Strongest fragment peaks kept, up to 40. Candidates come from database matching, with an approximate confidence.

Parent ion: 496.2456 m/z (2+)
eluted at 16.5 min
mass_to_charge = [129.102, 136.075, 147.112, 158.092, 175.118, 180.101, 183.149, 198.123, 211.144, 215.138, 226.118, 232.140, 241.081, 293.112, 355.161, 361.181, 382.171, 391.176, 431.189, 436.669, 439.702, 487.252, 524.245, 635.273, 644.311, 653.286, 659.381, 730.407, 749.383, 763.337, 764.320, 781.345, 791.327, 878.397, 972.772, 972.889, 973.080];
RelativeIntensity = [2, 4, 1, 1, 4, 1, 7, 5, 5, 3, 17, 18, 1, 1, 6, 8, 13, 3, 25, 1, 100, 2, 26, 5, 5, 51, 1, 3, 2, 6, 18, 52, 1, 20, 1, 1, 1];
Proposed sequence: LPQEYEGR, probability 0.99
Molecular formula: C43H66N12O15 | Monoisotopic mass: 990.4771 Da | Error: -0.4 ppm | Share of listed intensity explained: 94% | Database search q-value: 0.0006 | Precursor neutral mass: 990.477 Da
Assignments: 136.075 Y immonium, 158.092 y1-NH3, 175.118 y1, 183.149 a2, 198.123 internal PQ-CO, 211.144 b2, 226.118 internal PQ, 232.140 y2, 293.112 internal EY, 355.161 internal PQE, 361.181 y3, 382.171 y6-H2O++, 391.176 y6++, 431.189 y7-NH3++, 439.702 y7++, 524.245 y4, 635.273 y5-H2O, 653.286 y5, 763.337 y6-H2O, 764.320 y6-NH3, 781.345 y6, 878.397 y7

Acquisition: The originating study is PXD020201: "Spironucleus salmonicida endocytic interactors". The sample is from Spironucleus salmonicida. Experimental condition: extract: native anti-HA co-immunoprecipitation eluate. Proteolysis was carried out with trypsin. Measured on Orbitrap Fusion Lumos.